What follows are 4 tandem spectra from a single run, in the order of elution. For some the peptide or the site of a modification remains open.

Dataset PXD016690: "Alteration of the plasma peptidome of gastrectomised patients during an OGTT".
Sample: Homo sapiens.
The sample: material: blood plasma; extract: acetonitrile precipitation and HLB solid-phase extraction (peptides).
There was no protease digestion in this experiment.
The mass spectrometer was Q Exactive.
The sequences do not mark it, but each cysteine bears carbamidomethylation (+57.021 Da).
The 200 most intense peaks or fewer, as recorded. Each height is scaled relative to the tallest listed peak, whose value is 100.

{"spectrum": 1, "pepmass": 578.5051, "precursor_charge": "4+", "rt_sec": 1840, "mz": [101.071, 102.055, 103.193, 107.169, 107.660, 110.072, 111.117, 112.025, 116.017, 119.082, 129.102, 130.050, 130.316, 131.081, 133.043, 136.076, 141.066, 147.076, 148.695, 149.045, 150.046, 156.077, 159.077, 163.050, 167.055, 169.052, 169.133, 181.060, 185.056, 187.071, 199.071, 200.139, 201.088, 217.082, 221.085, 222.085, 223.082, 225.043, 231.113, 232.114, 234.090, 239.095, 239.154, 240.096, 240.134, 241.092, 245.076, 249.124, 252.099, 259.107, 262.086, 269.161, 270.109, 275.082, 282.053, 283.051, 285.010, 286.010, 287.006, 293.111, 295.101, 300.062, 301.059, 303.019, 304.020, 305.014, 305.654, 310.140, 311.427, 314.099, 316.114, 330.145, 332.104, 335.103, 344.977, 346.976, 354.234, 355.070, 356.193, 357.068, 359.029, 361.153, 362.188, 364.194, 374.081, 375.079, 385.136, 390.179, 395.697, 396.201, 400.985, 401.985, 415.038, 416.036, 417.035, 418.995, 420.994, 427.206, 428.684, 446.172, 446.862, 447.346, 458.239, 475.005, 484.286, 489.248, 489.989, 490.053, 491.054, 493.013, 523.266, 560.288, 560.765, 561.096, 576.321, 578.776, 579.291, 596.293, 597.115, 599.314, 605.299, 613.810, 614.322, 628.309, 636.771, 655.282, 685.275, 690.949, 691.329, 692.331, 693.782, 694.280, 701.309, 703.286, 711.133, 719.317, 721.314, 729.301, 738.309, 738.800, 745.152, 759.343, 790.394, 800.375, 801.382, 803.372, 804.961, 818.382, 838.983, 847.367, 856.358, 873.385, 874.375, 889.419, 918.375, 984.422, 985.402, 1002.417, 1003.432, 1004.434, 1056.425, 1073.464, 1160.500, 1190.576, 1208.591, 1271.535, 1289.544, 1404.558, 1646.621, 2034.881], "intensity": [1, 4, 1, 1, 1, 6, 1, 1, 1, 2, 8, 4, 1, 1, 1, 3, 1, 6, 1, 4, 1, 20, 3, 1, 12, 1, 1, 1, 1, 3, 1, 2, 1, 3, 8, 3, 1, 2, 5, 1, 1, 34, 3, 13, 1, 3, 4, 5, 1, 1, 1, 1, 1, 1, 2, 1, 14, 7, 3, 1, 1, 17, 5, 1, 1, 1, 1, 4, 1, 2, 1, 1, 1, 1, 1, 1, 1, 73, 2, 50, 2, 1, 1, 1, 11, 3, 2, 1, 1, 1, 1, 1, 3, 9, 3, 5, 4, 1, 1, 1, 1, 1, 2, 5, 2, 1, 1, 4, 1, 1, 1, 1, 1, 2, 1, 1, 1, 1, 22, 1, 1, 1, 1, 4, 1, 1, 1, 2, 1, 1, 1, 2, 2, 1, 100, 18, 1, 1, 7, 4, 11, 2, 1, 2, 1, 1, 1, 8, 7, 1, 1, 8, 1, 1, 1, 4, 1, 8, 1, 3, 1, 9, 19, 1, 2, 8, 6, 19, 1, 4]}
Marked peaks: 156.08 (y1), 269.16 (y2), 356.19 (y3), 484.29 (y4), 599.31 (y5), 759.34 (y6), 873.39 (y7), 1002.42 (y8), 1073.46 (y9), 1160.50 (y10), 1289.54 (y11), 1404.56 (y12), 738.31 (y13 2+), 918.38 (y16 2+), 2034.88 (y18), 655.28 (b12 2+), 719.32 (b19 3+), 856.36 (y7-NH3), 428.68 (y7-NH3 2+), 984.42 (y8-H2O), 985.40 (y8-NH3), 1056.43 (y9-NH3), 1271.54 (y11-H2O), 636.77 (y11-NH3 2+), 693.78 (y12-H2O 2+), 694.28 (y12-NH3 2+), 729.30 (y13-H2O 2+), 259.11 (b2-H2O), 330.15 (b3-H2O), 458.24 (b4-H2O), 818.38 (b7-H2O), 889.42 (b8-H2O), 1004.43 (b9-H2O), 102.06 (a1), 249.12 (a2), 316.11 (int ADE), 361.15 (int TCV), 390.18 (int KTC), 446.17 (int CVAD), 489.25 (int KTCV), 110.07 (immonium H), 133.04 (immonium C(cam))
Candidate sequences:
- EFAKTCVADESAENCDKSLH (confidence 0.99)
Theoretical neutral mass: 2309.9893 Da
Matched intensity: 25%
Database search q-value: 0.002

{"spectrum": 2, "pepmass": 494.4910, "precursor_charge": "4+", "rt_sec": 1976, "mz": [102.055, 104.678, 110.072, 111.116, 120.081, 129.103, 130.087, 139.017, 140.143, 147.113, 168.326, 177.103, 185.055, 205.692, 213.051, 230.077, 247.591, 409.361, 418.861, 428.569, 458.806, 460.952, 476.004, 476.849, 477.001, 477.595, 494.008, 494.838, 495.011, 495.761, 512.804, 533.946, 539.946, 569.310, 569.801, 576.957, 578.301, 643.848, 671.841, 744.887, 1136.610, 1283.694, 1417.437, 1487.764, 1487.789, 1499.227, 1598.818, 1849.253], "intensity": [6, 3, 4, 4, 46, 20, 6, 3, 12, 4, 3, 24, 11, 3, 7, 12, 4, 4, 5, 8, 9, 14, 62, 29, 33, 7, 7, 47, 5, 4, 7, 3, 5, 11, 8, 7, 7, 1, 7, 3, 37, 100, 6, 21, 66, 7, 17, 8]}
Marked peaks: 147.11 (y1), 1283.69 (y11), 428.57 (y11 3+), 477.60 (y12 3+), 1487.79 (y13), 230.08 (b2), 129.10 (y1-H2O), 130.09 (y1-NH3), 1598.82 (y14-H2O), 213.05 (b2-NH3), 102.06 (immonium E), 110.07 (immonium H), 120.08 (immonium F)
Candidate sequences:
- DNEEGFFSARGHRPLDK (confidence 0.90)
Theoretical neutral mass: 1973.9344 Da
Matched intensity: 42%
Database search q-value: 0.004

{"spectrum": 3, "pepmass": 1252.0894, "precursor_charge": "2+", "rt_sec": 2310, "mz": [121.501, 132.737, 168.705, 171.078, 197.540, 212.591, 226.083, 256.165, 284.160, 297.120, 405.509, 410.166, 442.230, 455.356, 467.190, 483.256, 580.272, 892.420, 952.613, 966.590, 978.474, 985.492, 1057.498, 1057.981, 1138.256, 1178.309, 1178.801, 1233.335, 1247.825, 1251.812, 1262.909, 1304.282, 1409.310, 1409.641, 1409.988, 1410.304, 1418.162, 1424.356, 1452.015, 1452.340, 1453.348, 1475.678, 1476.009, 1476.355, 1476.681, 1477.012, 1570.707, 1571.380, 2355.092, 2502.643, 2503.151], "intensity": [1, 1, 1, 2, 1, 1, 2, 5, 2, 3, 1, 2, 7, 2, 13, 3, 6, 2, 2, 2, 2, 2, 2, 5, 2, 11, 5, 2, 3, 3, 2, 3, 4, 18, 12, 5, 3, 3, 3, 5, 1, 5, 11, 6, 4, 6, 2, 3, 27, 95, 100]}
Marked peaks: no ion series assigned
Candidate sequences: none found

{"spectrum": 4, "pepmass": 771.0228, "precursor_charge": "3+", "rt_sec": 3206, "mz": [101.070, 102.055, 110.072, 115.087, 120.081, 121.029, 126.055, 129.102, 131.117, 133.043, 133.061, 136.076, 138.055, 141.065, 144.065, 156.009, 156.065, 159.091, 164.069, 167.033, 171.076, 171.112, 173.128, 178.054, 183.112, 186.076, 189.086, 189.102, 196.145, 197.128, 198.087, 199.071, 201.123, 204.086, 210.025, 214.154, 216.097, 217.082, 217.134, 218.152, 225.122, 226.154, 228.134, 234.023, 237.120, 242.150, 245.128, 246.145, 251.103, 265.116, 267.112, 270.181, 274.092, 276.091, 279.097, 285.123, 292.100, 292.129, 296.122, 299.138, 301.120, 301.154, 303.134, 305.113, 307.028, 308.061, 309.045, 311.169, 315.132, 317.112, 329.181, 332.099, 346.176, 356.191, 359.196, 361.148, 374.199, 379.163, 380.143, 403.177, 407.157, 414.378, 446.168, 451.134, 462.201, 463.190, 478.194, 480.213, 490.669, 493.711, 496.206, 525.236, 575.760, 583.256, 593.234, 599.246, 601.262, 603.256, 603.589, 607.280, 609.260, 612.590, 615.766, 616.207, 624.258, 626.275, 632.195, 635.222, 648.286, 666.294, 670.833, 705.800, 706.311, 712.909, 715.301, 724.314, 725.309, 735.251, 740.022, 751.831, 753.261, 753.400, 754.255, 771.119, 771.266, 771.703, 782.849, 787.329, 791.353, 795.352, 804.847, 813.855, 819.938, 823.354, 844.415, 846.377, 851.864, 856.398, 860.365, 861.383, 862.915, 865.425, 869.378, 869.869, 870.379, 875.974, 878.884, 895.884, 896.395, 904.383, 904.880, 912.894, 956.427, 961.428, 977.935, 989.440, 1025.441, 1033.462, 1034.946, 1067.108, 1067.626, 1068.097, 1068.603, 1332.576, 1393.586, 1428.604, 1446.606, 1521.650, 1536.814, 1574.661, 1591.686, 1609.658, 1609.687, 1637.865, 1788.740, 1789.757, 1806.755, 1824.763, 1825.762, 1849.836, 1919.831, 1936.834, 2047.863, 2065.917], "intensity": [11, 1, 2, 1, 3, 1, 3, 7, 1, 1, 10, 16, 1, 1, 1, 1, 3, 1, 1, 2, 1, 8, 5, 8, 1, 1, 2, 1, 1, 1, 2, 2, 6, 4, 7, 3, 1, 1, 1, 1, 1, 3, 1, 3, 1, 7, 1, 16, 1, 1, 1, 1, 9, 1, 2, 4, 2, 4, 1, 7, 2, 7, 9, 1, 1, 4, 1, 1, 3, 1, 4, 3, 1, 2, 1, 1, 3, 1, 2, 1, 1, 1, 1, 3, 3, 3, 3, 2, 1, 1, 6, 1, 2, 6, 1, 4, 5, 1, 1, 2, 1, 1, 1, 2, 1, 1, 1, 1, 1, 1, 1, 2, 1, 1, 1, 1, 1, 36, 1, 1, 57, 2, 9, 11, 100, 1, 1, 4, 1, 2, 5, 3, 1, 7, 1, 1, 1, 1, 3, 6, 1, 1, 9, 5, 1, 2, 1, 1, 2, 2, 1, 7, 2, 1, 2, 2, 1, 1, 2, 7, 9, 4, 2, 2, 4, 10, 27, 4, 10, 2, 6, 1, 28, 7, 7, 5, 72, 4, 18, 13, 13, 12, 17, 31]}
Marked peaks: 133.06 (y2), 246.15 (y3), 374.20 (y4), 865.43 (y8), 217.08 (b2), 823.35 (b7), 666.29 (b11 2+), 1446.61 (b12), 1609.69 (b13), 869.38 (b14 2+), 1824.76 (b15), 912.89 (b15 2+), 2065.92 (b17), 1033.46 (b17 2+), 228.13 (y3-H2O), 356.19 (y4-H2O), 199.07 (b2-H2O), 296.12 (b3-H2O), 403.18 (b7-H2O 2+), 525.24 (b9-H2O 2+), 575.76 (b10-H2O 2+), 1428.60 (b12-H2O), 715.30 (b12-NH3 2+), 1591.69 (b13-H2O), 860.37 (b14-H2O 2+), 1806.76 (b15-H2O), 904.38 (b15-NH3 2+), 1919.83 (b16-H2O), 2047.86 (b17-H2O), 102.06 (a1), 189.09 (a2), 171.11 (int IG), 173.13 (int SL-CO), 183.11 (int SL-H2O), 198.09 (int QS-H2O), 201.12 (int SL), 214.15 (int LQ-CO), 216.10 (int QS), 217.13 (int PF-CO), 226.15 (int PK), 242.15 (int LQ), 245.13 (int PF), 251.10 (int YD-CO), 265.12 (int TY), 279.10 (int YD), 292.13 (int YQ), 311.17 (int QSL-H2O), 329.18 (int QSL), 346.18 (int PFT), 361.15 (int YQS-H2O), 379.16 (int YQS), 380.14 (int TYD), 407.16 (int DYQ), 607.28 (int PKEHD), 787.33 (int PFTYDY), 101.07 (immonium Q), 110.07 (immonium H), 120.08 (immonium F), 136.08 (immonium Y), 904.88 (b15-NH3 2+ M+1)
Candidate sequences:
- ESPKEHDPFTYDYQSLQIGG (confidence 0.90)
Theoretical neutral mass: 2310.0441 Da
Matched intensity: 41%
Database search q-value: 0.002